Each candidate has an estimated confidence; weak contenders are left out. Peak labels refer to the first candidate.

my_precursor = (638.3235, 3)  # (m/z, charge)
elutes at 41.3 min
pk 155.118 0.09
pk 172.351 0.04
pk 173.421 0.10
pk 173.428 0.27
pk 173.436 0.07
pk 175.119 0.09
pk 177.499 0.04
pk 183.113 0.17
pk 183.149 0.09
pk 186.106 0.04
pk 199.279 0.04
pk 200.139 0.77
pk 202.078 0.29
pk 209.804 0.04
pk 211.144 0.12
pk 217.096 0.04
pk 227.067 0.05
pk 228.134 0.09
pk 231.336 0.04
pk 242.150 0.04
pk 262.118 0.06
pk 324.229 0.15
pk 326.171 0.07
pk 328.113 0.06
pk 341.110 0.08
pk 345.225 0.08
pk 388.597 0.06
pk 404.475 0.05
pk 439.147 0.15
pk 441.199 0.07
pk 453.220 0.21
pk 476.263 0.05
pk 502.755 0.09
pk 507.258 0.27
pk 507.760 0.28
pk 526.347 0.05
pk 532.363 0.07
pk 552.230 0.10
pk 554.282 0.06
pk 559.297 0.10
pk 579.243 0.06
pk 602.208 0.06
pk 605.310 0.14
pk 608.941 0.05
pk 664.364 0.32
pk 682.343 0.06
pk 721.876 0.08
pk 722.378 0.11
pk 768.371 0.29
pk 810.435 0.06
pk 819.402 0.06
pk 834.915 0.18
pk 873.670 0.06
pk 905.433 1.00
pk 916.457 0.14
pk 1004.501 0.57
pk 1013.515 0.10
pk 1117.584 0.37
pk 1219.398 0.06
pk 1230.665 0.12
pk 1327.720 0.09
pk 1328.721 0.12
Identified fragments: 905.43 (y7), 200.14 (a2), 1004.50 (y8), 1117.58 (y9), 664.36 (y11++), 768.37 (y6), 453.22 (y7++), 834.92 (y14-NH3++), 324.23 (int. PLL), 605.31 (y5), 211.14 (int. PL), 1230.67 (y10), 1328.72 (y11 isotope), 722.38 (y12++ isotope), 559.30 (y9++), 228.13 (b2), 1327.72 (y11), 175.12 (y1), 183.15 (int. PL-CO), 502.76 (y8++), 721.88 (y12++), 345.23 (y3), 441.20 (int. DDPL), 326.17 (int. DPL), 328.11 (int. DDP), 242.15 (int. LQ)
First choice: NLQDDPLLVHYMEVAR
Confidence: confident
Close rivals: none
PTMs: none | Molecular formula: C84H133N23O26S | Explained intensity: 62% | Bond coverage: 11 of 15 | Neutral mass: 1911.949 Da

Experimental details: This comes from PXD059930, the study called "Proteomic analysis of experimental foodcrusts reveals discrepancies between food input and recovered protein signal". Digestion was done with trypsin. The instrument was Orbitrap Fusion, and the fragmentation method was HCD.